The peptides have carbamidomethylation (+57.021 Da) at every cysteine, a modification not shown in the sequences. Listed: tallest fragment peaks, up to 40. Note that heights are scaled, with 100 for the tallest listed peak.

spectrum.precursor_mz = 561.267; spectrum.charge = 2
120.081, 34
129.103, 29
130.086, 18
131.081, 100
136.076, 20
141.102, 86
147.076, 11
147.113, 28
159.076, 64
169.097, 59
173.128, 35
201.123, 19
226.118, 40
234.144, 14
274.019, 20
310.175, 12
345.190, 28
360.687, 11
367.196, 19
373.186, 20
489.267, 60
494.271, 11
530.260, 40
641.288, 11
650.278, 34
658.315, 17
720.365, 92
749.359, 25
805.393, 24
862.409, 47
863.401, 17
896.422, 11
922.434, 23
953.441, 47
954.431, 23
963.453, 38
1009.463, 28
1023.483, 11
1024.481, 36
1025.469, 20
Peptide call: SATGFQYGYK 0.99
Elemental formula: C52H72N12O16
Theoretical neutral mass: 1120.5189 Da
Explained intensity: 39%
Cleavages seen: 8 of 9
Protein: Uncharacterized protein (LOC112291947, A0A2K1JH32)
Protein positions: 171-180
Taxon: Physcomitrium patens
Neutral mass: 1120.519 Da
Residues the ladder does not order: S1-A2
Annotation: y1 +K (147.113); y2 +Y (310.175); y3 +G (367.196); y4 +Y (530.260); y5 +Q (658.315); y6 +F (805.393); y7 +G (862.409); y8 +T (963.453); b2 +SA (159.076); y1-H2O (129.103); y1-NH3 (130.086); y5-NH3 (641.288); a2 (131.081); F immonium (120.081); Y immonium (136.076)

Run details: Species in the dataset: Physcomitrium patens and Arabidopsis thaliana. Protein cleavage by trypsin. For these measurements the instrument was Q Exactive.